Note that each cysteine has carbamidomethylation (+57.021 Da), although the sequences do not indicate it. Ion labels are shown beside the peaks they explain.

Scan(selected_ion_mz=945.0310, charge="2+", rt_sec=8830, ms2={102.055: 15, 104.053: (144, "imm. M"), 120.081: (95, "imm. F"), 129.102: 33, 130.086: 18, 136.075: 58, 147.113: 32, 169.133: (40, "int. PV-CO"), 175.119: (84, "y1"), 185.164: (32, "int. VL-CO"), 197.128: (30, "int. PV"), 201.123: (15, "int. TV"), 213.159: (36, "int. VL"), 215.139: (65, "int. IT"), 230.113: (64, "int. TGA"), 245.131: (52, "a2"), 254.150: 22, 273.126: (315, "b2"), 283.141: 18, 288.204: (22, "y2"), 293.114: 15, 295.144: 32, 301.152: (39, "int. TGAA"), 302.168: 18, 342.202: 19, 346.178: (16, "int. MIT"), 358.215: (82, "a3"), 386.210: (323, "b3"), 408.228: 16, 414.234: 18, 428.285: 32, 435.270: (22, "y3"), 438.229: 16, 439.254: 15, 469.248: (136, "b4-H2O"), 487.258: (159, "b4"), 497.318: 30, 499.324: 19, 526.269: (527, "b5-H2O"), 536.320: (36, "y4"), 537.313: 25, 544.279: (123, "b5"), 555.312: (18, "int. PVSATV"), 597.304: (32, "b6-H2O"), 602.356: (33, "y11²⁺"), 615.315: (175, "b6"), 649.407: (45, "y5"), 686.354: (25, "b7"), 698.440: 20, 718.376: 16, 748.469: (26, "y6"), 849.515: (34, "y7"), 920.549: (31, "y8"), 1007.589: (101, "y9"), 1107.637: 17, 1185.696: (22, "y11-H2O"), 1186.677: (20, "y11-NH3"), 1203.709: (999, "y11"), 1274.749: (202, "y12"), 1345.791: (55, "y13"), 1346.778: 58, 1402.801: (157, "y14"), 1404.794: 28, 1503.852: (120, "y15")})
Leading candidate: (fo)-LMITGAAPVSATVLTFLR, probability 0.90
Mods: formylation on the N-terminus; Theoretical neutral mass: 1888.0492 Da; Mass error: -0.9 ppm; Share of listed intensity explained: 89%; Cleavages seen: 15 of 17; Organism: Mus musculus; Neutral mass: 1888.047 Da

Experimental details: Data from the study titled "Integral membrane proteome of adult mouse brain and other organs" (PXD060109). Sample from Mus musculus. The protein sample was treated with trypsin for digestion.